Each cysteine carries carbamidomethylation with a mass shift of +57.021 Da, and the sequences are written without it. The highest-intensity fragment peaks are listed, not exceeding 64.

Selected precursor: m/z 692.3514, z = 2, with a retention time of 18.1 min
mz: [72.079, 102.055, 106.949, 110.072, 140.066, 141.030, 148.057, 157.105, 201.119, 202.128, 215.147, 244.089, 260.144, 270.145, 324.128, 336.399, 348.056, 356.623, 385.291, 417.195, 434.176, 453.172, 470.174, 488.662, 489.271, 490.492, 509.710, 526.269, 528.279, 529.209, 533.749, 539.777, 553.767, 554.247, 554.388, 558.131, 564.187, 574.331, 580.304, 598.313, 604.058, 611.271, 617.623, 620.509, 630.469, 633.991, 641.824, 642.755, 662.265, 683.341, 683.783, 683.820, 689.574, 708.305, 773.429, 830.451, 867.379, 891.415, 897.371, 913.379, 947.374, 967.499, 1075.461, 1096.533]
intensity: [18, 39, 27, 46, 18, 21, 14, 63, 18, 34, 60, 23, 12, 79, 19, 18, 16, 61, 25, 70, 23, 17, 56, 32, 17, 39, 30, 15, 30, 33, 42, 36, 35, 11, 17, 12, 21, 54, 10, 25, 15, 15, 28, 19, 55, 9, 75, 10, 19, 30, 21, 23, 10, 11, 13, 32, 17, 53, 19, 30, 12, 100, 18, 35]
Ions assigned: 574.331 (y6); 773.429 (y8 +QA); 830.451 (y9 +G); 967.499 (y10 +H); 1096.533 (y11 +E); 598.313 (y12++ +V); 641.824 (y13++ +S); 417.195 (b4); 554.247 (b5 +H); 611.271 (b6 +G); 867.379 (b9 +QAG); 157.105 (y1-H2O); 539.777 (y11-H2O++); 270.145 (b3-H2O); 683.341 (p-H2O++); 324.128 (internal EHG); 72.079 (imm V); 102.055 (imm E); 110.072 (imm H)
Rank 1: TSVEHGQAGIGATR
Est. probability: 99%
Runners-up: none found
Monoisotopic mass: 1382.6902 Da; Mass error: -1.4 ppm; Intensity explained: 41%; Bonds covered: 8 of 13; Species: Haloferax mediterranei; Measured neutral mass: 1382.688 Da; Order not shown by the fragments: Q7-A8, I10-R14

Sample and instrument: Organism: Haloferax mediterranei ATCC 33500. Sample conditions: strain: R-4 (ATCC 33500); material: membrane fraction (detergent micelles); genotype: wild type; treatment: anaerobic with 50 mM nitrate (denitrifying); time: 6 days anaerobic incubation; medium: 20% salt water with 0.5% yeast extract; extract: Triton X-100 solubilised membrane proteins; method: reversed-phase peptide LC, positive ESI QTOF, Auto MS/MS. The proteins were cleaved with trypsin. Ion dissociation was performed by CID.